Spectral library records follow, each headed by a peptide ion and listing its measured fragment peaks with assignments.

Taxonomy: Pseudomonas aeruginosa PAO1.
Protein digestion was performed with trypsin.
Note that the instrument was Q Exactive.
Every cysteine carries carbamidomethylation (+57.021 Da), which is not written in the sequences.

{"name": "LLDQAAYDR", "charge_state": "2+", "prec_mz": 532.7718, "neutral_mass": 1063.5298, "peaks": [[157.133, 0.06], [158.056, 0.01], [158.092, 0.04, "y1-NH3"], [175.119, 0.40, "y1"], [185.128, 0.01], [199.108, 0.01], [199.180, 0.76, "a2"], [201.123, 0.01, "int. LD-CO"], [207.113, 0.03], [216.098, 0.01, "int. DQ-CO"], [227.066, 0.01], [227.175, 0.23, "b2"], [229.117, 0.04, "int. LD"], [244.092, 0.13, "int. DQ"], [246.125, 0.03], [253.092, 0.02], [273.119, 0.07, "y2-NH3"], [279.096, 0.01, "int. YD"], [290.145, 0.07, "y2"], [297.120, 0.01], [298.102, 0.01], [315.130, 0.10, "int. DQA"], [342.201, 0.07, "b3"], [350.135, 0.01, "int. AYD"], [353.170, 0.05, "y6-H2O^2+"], [357.176, 0.04, "int. LDQ"], [359.229, 0.03], [369.139, 0.01], [386.165, 0.04, "int. DQAA"], [411.178, 0.01, "y7-NH3^2+"], [428.214, 0.03, "int. LDQA"], [436.181, 0.07, "y3-NH3"], [453.208, 0.14, "y3"], [507.219, 0.04, "y4-NH3"], [524.245, 0.31, "y4"], [557.302, 0.01], [595.283, 0.38, "y5"], [705.332, 0.03, "y6-H2O"], [706.315, 0.17, "y6-NH3"], [723.341, 0.40, "y6"], [759.339, 0.01], [810.415, 0.03], [820.356, 0.03, "y7-H2O"], [821.348, 0.05, "y7-NH3"], [838.367, 1.00, "y7"], [882.386, 0.03], [951.451, 0.16, "y8"]]}
Confidence: almost certain, 99%

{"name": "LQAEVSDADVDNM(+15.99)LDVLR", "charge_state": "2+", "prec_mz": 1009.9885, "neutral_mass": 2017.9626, "peaks": [[165.030, 0.03], [173.093, 0.04, "int. AE-CO"], [175.119, 0.19, "y1"], [200.103, 0.07, "int. QA"], [201.088, 0.23, "int. AE"], [208.096, 0.04], [213.161, 0.03, "int. VL"], [214.156, 0.05, "a2"], [225.124, 0.21, "b2-NH3"], [242.150, 1.00, "b2"], [274.104, 0.04, "int. SDA"], [288.204, 0.06, "y2"], [300.157, 0.24, "int. AEV"], [311.136, 0.06, "int. QAE-H2O"], [312.119, 0.05], [313.188, 0.46, "b3"], [329.146, 0.19, "int. QAE"], [383.190, 0.04], [387.270, 0.33, "y3"], [411.187, 0.06], [414.235, 0.06, "a4"], [428.215, 0.13, "int. QAEV"], [442.228, 0.33, "b4"], [502.218, 0.04], [502.294, 0.08, "y4"], [513.305, 0.06, "a5"], [541.298, 0.06, "b5"], [747.882, 0.06], [748.876, 0.07], [751.458, 0.05], [812.459, 0.14, "y7-CH4SO"], [876.462, 0.18, "y7"], [927.498, 0.17], [928.488, 0.05], [991.485, 0.22, "y8"], [1026.557, 0.19, "y9-CH4SO"], [1090.558, 0.23, "y9"], [1141.583, 0.15, "y10-CH4SO"], [1142.600, 0.10], [1205.592, 0.22, "y10"], [1212.617, 0.32, "y11-CH4SO"], [1213.638, 0.15], [1276.622, 0.23, "y11"], [1327.638, 0.18], [1391.643, 0.08, "y12"], [1392.646, 0.17], [1414.686, 0.62, "y13-CH4SO"], [1478.682, 0.59, "y13"], [1496.716, 0.07], [1513.748, 0.16, "y14-CH4SO"], [1514.748, 0.17, "y14-CH4SO iso1"], [1577.747, 0.21, "y14"], [1625.717, 0.06], [1713.827, 0.17, "y16-CH4SO"], [1714.854, 0.24], [1777.815, 0.14, "y16"]]}
Confidence: almost certain, 99%

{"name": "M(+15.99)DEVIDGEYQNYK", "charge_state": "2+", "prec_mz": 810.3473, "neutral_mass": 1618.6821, "peaks": [[181.061, 0.06], [183.113, 0.03], [199.071, 0.18, "b2-CH4SO"], [201.123, 0.02, "int. EV-CO"], [217.064, 0.09], [229.118, 0.07, "int. EV"], [245.058, 0.07, "b2-H2O"], [246.042, 0.02], [250.092, 0.02], [250.118, 0.05], [263.069, 0.82, "b2"], [265.138, 0.03], [282.072, 0.05], [292.128, 0.08, "int. YQ"], [300.082, 0.08], [300.118, 0.05], [302.097, 0.08, "int. DGE"], [310.102, 0.05], [310.176, 0.09, "y2"], [324.155, 0.02], [326.134, 0.03, "int. DEV-H2O"], [328.077, 0.02], [328.113, 0.26, "b3-CH4SO"], [344.144, 0.08, "int. DEV"], [354.130, 0.05], [364.116, 0.03, "a3"], [372.140, 0.02], [374.100, 0.09, "b3-H2O"], [392.111, 1.00, "b3"], [406.170, 0.07, "int. YQN"], [407.192, 0.07, "y3-NH3"], [424.218, 0.22, "y3"], [427.184, 0.09, "b4-CH4SO"], [445.176, 0.06], [453.199, 0.02], [463.186, 0.23, "a4"], [465.162, 0.05, "int. DGEY"], [473.171, 0.05, "b4-H2O"], [481.473, 0.02], [491.180, 0.32, "b4"], [518.229, 0.02], [534.268, 0.06, "y4-H2O"], [535.252, 0.11, "y4-NH3"], [552.277, 0.12, "y4"], [593.226, 0.02], [604.261, 0.02, "b5"], [670.333, 0.16], [698.313, 0.03, "y5-NH3"], [715.337, 0.19, "y5"], [751.599, 0.02], [820.341, 0.02], [844.383, 0.05, "y6"], [870.322, 0.02], [884.368, 0.02], [901.404, 0.31, "y7"], [983.405, 0.02], [999.408, 0.07, "y8-NH3"], [1016.430, 0.56, "y8"], [1040.561, 0.02], [1111.514, 0.02], [1112.496, 0.05, "y9-NH3"], [1129.514, 0.52, "y9"], [1228.585, 0.17, "y10"], [1357.617, 0.05, "y11"]]}
Confidence: almost certain, 99%